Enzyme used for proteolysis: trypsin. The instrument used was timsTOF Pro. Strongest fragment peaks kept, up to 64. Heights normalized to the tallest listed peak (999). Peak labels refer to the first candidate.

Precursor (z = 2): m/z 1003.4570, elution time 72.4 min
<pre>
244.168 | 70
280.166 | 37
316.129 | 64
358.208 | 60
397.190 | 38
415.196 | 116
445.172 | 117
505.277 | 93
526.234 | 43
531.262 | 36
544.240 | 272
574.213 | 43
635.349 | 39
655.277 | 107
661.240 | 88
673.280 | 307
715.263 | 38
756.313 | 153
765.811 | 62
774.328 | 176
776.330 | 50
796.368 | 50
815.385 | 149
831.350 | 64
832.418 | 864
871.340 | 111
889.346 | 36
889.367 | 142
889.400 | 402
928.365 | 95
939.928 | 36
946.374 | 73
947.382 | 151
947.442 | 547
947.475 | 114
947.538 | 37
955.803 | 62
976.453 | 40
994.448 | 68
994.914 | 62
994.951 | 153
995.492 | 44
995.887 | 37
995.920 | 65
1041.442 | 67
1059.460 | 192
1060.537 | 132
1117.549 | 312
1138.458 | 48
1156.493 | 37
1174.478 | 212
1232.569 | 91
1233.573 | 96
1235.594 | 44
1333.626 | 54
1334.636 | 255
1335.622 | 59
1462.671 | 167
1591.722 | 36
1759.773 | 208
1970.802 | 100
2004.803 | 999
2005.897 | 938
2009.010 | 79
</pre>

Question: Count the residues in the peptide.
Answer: 17 amino acid residues.

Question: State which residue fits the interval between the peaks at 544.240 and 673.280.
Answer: The gap is 129.040, which matches glutamate (E), residue mass 129.043.

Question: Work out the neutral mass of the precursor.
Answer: Take the m/z, subtract 1.00728, multiply what remains by 2, and you get 2004.899 Da.

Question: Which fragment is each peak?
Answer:
244.168: y2 +PK
358.208: y3 +N
505.277: y4 +F
832.418: y7 +PTE
947.442: y8 +D
1060.537: y9 +L
1117.549: y10 +G
1232.569: y11 +D
1333.626: y12 +T
1462.671: y13 +E
1591.722: y14 +E
796.368: y14²⁺
889.400: y15²⁺ +W
415.196: b3 +EVW
544.240: b4 +E
673.280: b5 +E
774.328: b6 +T
889.367: b7 +D
946.374: b8 +G
1059.460: b9 +L
1174.478: b10 +D
815.385: y7-NH3
1759.773: y15-H2O
397.190: b3-H2O
526.234: b4-H2O
655.277: b5-H2O
756.313: b6-H2O
871.340: b7-H2O
928.365: b8-H2O
1041.442: b9-H2O
1156.493: b10-H2O
994.448: parent-H2O²⁺
994.951: parent-NH3²⁺
2005.897: parent
316.129: int WE
445.172: int WEE
1233.573: y11+i

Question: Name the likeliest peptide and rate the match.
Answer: EVWEETDGLDPTEFNPK
Match probability: 99%

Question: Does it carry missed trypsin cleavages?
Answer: Missed cleavages: none.

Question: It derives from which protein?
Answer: Nucleobindin-1 (A0A8K9X8Y1, Oncorhynchus mykiss), residues 256 to 272; the same sequence is also encoded elsewhere (other genes: 16).